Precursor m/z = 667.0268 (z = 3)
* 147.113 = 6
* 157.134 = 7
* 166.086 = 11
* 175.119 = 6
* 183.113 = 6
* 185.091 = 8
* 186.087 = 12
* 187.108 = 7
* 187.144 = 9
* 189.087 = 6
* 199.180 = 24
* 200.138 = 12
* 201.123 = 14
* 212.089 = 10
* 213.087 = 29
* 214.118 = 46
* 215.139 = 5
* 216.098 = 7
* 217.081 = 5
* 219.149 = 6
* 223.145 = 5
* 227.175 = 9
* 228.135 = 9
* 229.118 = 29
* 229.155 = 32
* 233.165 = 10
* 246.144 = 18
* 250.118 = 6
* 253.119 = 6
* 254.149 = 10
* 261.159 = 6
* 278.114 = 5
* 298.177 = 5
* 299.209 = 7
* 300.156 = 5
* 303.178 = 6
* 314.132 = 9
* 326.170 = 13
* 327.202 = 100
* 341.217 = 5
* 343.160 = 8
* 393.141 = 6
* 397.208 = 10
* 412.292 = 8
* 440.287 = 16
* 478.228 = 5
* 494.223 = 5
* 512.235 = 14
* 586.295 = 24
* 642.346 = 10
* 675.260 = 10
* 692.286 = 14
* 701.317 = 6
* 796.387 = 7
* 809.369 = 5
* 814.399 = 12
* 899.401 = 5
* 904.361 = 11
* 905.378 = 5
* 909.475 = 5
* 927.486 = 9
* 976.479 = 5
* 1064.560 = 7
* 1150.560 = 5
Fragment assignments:
175.119: y1
303.178: y2
586.295: y5
701.317: y6
814.399: y7
927.486: y8
1064.560: y9
227.175: b2
796.387: y7-H2O
909.475: y8-H2O
199.180: a2
Putative IDs:
#1 LLPDTPNALHILDGPEQR [0.90]
PTMs: none | Molecular formula: C88H143N25O28 | Theoretical neutral mass: 1998.0534 Da | Intensity explained: 15% | Species: Callithrix jacchus | Measured neutral mass: 1998.059 Da | Stretches of unproven order: P3-L9, G14-E16

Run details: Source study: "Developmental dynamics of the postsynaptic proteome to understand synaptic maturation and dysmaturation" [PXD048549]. Species listed for the study: Callithrix jacchus and Mus musculus. The study tracks how the protein composition of the postsynaptic density changes during brain development in mice (2 to 12 weeks) and common marmosets (0 to 24 months) using label-free proteomics of purified postsynaptic density fractions. This dataset holds a single marmoset brain run, so it supports no within-dataset comparison. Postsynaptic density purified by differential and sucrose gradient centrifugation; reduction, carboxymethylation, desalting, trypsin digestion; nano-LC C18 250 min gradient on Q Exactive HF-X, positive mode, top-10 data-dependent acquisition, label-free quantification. Conditions of this sample: health: normal; time: adult; extract: postsynaptic density fraction. Proteolysis: trypsin. Setup: Q Exactive HF-X, HCD.